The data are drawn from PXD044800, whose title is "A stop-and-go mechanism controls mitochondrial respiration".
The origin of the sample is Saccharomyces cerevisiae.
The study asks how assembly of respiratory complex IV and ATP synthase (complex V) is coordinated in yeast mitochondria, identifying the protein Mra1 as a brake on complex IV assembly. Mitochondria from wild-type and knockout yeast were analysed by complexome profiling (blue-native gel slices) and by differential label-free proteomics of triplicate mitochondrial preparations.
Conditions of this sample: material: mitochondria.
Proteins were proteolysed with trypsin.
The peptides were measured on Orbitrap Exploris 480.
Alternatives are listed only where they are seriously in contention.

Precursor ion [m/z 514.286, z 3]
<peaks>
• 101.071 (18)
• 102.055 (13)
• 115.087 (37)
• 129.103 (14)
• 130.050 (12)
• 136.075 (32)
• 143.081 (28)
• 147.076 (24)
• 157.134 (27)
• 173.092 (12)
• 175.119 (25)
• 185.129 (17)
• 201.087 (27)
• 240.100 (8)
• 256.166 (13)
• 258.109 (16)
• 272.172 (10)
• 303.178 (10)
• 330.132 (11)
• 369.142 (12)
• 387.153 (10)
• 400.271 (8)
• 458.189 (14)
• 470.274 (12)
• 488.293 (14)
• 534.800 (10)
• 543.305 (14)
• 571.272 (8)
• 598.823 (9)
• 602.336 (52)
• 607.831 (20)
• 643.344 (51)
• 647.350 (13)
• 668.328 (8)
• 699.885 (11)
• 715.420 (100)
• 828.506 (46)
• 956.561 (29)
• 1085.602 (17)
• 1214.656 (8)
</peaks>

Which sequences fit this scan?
{"AAIAEEQILNK[Carbamidomethyl]QR": "fairly high"}

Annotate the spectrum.
175.12 -> y1, 303.18 -> y2, 488.29 -> y3, 602.34 -> y4, 715.42 -> y5, 828.51 -> y6, 956.56 -> y7, 1085.60 -> y8, 543.31 -> y8++, 1214.66 -> y9, 607.83 -> y9++, 643.34 -> y10++, 699.89 -> y11++, 143.08 -> b2, 256.17 -> b3, 470.27 -> y7-NH3++, 534.80 -> y8-NH3++, 598.82 -> y9-H2O++, 115.09 -> a2, 157.13 -> int(AI-CO), 173.09 -> int(AE-CO), 185.13 -> int(AI), 201.09 -> int(AE), 240.10 -> int(EQ-H2O), 258.11 -> int(EQ), 330.13 -> int(AEE), 369.14 -> int(EEQ-H2O), 387.15 -> int(EEQ), 458.19 -> int(AEEQ), 101.07 -> immonium Q, 102.06 -> immonium E

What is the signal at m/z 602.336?
The peak at m/z 602.336 comes from y4, that is, the last 4 residues (NKQR), charge 1+.